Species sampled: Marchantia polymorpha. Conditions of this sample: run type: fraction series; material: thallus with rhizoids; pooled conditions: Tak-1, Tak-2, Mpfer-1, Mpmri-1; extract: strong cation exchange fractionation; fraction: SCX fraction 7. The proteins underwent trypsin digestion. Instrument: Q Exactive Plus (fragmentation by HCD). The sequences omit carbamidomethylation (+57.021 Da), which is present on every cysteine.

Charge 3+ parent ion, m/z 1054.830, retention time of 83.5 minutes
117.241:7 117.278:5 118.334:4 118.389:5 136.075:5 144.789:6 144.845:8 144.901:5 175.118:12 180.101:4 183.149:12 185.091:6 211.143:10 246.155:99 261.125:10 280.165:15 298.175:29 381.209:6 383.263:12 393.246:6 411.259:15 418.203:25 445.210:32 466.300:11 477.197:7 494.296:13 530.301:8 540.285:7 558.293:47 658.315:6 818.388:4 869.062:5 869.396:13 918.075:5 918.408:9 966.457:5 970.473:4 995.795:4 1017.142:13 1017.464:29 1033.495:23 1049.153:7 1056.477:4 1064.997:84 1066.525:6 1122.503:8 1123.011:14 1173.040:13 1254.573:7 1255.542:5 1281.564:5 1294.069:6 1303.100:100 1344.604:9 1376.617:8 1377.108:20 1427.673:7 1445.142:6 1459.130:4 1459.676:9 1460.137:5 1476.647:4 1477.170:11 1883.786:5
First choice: LPSLM[+15.9949]PYTDPTTSYYTPPFRPTSDGDAR, 0.90
PTMs: oxidation on M5
Molecular formula: C141H208N34O47S
Calculated monoisotopic mass: 3161.4652 Da
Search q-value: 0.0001
Protein match: GBF-interacting protein 1 N-terminal domain-containing protein (AXG93_3415s1270, A0A176WEL4)
Precursor neutral mass: 3161.468 Da
Order taken from the database: L1-P2, Y7-T8, P10-T16, P17-D24, G25-D26
Explained peaks: {"immonium Y": 136.08, "y1": 175.12, "a2": 183.15, "internal PS": 185.09, "b2": 211.14, "y2": 246.16, "internal LM[+15.9949]": 261.13, "b3-H2O": 280.17, "b3": 298.18, "a4": 383.26, "b4-H2O": 393.25, "b4": 411.26, "y4": 418.20, "internal PSLM[+15.9949]": 445.21, "internal PYTD": 477.20, "b5-CH4SO": 494.30, "a5": 530.30, "b5-H2O": 540.29, "b5": 558.29, "y12(2+)": 658.32, "precursor-CH4SO(3+)": 1033.50, "precursor-NH3(3+)": 1049.15, "y19-NH3(2+)": 1056.48, "y19(2+)": 1065.00, "y20(2+)": 1122.50, "y20(2+) isotope": 1123.01, "y22(2+)": 1254.57, "y23(2+)": 1303.10, "y24-CH4SO(2+)": 1344.60, "y24(2+)": 1376.62, "y24(2+) isotope": 1377.11}